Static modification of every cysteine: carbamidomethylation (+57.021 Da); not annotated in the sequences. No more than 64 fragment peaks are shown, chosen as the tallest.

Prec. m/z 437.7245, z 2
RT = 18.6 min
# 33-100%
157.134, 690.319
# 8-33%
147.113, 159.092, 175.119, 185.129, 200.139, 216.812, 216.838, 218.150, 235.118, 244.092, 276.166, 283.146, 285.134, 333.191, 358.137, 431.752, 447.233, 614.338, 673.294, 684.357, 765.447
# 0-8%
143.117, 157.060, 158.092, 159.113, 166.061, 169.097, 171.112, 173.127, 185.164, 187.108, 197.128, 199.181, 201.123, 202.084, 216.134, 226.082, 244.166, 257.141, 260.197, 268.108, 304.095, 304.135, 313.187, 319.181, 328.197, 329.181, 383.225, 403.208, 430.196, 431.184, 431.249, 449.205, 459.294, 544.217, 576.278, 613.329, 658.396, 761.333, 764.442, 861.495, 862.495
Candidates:
1. AINENWK (secure)
Theoretical neutral mass: 873.4345 Da
Precursor error: -0.0 ppm
Bonds covered: 5 of 6
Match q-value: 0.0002
From protein: Transcription factor A, mitochondrial (TFAM, Q0II87)
Protein's organism: Bos taurus
Residues the ladder does not order: A1-I2
Ion assignments:
  147.113 y1
  157.134 a2
  159.092 immonium W
  185.129 b2
  333.191 y2
  358.137 int. NEN
  447.233 y3
  544.217 int. NENW
  576.278 y4
  673.294 y5-NH3
  690.319 y5

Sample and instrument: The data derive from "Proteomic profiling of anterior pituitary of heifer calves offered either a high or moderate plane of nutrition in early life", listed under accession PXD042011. The biological material was derived from Bos taurus. Sample details: material: anterior pituitary; time: 21 weeks of age. Proteins were proteolysed with trypsin. MS instrument: Q Exactive HF | fragmentation: HCD.